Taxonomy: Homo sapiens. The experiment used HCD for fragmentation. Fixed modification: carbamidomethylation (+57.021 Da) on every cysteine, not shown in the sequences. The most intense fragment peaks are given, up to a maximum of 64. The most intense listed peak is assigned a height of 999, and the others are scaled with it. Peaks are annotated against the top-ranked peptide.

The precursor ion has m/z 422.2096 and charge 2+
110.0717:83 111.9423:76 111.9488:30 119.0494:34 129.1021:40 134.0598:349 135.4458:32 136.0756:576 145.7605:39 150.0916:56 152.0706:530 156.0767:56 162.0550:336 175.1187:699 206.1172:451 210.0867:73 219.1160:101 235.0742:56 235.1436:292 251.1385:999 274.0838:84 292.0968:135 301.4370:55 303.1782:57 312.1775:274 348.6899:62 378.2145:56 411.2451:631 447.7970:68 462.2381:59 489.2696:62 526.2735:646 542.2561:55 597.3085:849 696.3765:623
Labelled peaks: y5+ at 597.3085, y1+ at 175.1187, y4+ at 526.2735, y3+ at 411.2451, y6+ at 696.3765, y2+ at 312.1775, a2+ at 219.1160, immonium H at 110.0717, y6++ at 348.6899
ID: M(+15.99)VADVHR, 0.99
PTMs: oxidation on M1 | Molecular formula: C34H58N12O11S | Share of listed intensity explained: 46% | Order not shown by the fragments: none